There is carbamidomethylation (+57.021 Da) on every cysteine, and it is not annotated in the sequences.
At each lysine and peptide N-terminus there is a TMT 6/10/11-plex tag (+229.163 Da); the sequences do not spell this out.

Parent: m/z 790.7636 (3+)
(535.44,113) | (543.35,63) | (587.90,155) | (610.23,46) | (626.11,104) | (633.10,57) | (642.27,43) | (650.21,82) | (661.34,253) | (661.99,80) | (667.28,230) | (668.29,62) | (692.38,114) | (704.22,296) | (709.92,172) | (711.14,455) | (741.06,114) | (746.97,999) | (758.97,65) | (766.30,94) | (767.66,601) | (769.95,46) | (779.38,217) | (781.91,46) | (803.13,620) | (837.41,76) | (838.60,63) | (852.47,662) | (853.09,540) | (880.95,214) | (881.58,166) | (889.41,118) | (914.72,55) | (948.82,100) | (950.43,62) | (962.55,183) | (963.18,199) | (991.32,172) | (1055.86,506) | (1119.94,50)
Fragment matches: 543.35 b3+ | 587.90 b13+++ | 610.23 y5+ | 626.11 b7++ | 650.21 y6-NH3+ | 661.34 b8++ or b15+++ | 667.28 y6+ | 668.29 y6+ iso1 | 704.22 b16+++ | 711.14 b9++ | 746.97 b17+++ | 766.30 y7+ | 767.66 b10++ | 803.13 b11++ | 837.41 y8+ | 852.47 b12++ | 880.95 b13++ | 914.72 y15++ | 950.43 y9+ | 962.55 b14++ | 991.32 b15++ | 1055.86 b16++ | 1119.94 b17++
Match: TPDKVNHAVLAVGYGEQN
Est. probability: 0.99
Chemical formula: C99[13C]8H170N26[15N]2O32
Monoisotopic mass: 2369.2745 Da
Error: -2.3 ppm
Measured neutral mass: 2369.269 Da
Peptide ends: one end was not made by the enzyme
Order taken from the database: T1-D3, K4-H7, A8-V9

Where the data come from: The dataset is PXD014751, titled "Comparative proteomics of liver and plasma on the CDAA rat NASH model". Source species: Rattus norvegicus. The digest was prepared with trypsin. Instrument = Orbitrap Fusion Lumos; fragmentation = CID. Fragment masses are of low resolution, good to about 0.5 m/z.